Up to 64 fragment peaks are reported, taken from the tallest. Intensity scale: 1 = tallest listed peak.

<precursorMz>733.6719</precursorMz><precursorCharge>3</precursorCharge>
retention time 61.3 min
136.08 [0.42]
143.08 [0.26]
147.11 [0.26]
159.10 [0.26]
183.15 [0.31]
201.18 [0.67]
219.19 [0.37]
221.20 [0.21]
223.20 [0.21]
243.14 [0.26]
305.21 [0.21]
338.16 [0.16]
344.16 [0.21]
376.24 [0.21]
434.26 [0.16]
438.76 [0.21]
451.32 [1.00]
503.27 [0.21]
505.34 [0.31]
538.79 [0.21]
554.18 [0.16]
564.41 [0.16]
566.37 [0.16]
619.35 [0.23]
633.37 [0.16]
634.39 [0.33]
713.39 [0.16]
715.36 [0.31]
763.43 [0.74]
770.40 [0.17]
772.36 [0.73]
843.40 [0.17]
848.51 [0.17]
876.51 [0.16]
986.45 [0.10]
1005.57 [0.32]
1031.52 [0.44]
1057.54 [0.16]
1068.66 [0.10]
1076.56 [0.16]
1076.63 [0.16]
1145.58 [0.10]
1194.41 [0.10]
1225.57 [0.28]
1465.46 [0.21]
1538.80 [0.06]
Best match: [+304.2054]-TVEEIEAC[+45.9877]MAGC[+45.9877]DK[+304.2054] - very high
Calculated mass: 2198.0011 Da; Explained intensity: 32%; Cleavages seen: 8 of 13; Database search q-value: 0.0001; Measured neutral mass: 2197.994 Da; Residues whose order the peaks leave open: T1-V2, E6-A7, G11-D13
What each peak is:
136.08 [0.42] <unknown>
143.08 [0.26] <unknown>
147.11 [0.26] <unknown>
159.10 [0.26] <unknown>
183.15 [0.31] <unknown>
201.18 [0.67] <unknown>
219.19 [0.37] <unknown>
221.20 [0.21] <unknown>
223.20 [0.21] <unknown>
243.14 [0.26] <unknown>
305.21 [0.21] <cleaved tag>
338.16 [0.16] <unknown>
344.16 [0.21] <unknown>
376.24 [0.21] <unknown>
434.26 [0.16] <unknown>
438.76 [0.21] <unknown>
451.32 [1.00] <y1>
503.27 [0.21] <unknown>
505.34 [0.31] <b2>
538.79 [0.21] <unknown>
554.18 [0.16] <unknown>
564.41 [0.16] <unknown>
566.37 [0.16] <unknown>
619.35 [0.23] <unknown>
633.37 [0.16] <unknown>
634.39 [0.33] <unknown>
713.39 [0.16] <unknown>
715.36 [0.31] <unknown>
763.43 [0.74] <b4>
770.40 [0.17] <unknown>
772.36 [0.73] <y4>
843.40 [0.17] <y5>
848.51 [0.17] <a5>
876.51 [0.16] <b5>
986.45 [0.10] <unknown>
1005.57 [0.32] <unknown>
1031.52 [0.44] <unknown>
1057.54 [0.16] <unknown>
1068.66 [0.10] <unknown>
1076.56 [0.16] <b7>
1076.63 [0.16] <unknown>
1145.58 [0.10] <unknown>
1194.41 [0.10] <unknown>
1225.57 [0.28] <b8>
1465.46 [0.21] <unknown>
1538.80 [0.06] <unknown>

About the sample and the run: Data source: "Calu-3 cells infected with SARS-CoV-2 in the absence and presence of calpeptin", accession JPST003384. The sample was obtained from Homo sapiens. The sample: strain: Calu-3; material: cells. The peptides come from proteins digested with trypsin. The instrument was TripleTOF 5600.